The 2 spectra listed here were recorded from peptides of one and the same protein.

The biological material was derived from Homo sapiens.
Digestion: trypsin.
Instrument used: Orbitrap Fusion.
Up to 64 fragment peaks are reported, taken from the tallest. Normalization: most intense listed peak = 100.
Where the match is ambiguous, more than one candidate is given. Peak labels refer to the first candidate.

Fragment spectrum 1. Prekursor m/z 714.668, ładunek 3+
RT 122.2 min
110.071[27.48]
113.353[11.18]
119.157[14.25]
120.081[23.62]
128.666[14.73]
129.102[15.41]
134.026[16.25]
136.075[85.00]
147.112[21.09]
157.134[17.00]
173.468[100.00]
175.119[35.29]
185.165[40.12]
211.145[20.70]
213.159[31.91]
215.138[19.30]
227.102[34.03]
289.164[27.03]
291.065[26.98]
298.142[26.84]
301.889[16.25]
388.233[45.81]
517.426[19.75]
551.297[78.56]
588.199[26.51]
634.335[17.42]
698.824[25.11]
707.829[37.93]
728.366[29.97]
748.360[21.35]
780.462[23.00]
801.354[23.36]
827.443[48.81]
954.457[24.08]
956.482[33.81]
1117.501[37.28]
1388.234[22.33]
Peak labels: 175.119 = y1 +R | 289.164 = y2 +N | 388.233 = y3 +V | 551.297 = y4 +Y | 827.443 = y6 +LY | 956.482 = y7 +E | 1117.501 = y8 +C(+58.01) | 707.829 = y11 2+ +PEA | 213.159 = b2 +IV | 728.366 = b7 | 954.457 = b9 +PE | 698.824 = y11-H2O 2+ | 185.165 = a2 | 211.145 = internal PL | 227.102 = internal PE | 291.065 = internal C(+58.01)E | 298.142 = internal PEA | 588.199 = internal PEAC(+58.01)E | 136.075 = immonium Y
Match: IVSGC(+58.01)PLPEAC(+58.01)ELYYVNR 99%

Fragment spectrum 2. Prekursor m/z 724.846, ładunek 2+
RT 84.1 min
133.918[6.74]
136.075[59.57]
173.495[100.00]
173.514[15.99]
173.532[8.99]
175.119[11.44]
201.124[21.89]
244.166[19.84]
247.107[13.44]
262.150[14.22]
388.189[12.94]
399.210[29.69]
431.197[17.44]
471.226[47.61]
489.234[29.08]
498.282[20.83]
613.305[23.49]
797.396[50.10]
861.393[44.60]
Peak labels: 175.119 = y1 +R | 262.150 = y2 +S | 399.210 = y3 +H | 498.282 = y4 +V | 613.305 = y5 +D | 861.393 = y7 +TM(+15.99) | 431.197 = y7 2+ | 388.189 = b3 +(-17.03)-QLY | 489.234 = b4 +T | 471.226 = b4-H2O | 201.124 = internal TV | 136.075 = immonium Y
Match: (-17.03)-QLYTVTM(+15.99)DVHSR 99%

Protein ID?
RNA cytidine acetyltransferase (NAT10, Q9H0A0).

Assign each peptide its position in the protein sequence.
QLYTVTMDVHSR (159-170), IVSGCPLPEACELYYVNR (495-512).

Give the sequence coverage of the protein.
30 of its 1025 residues (3%).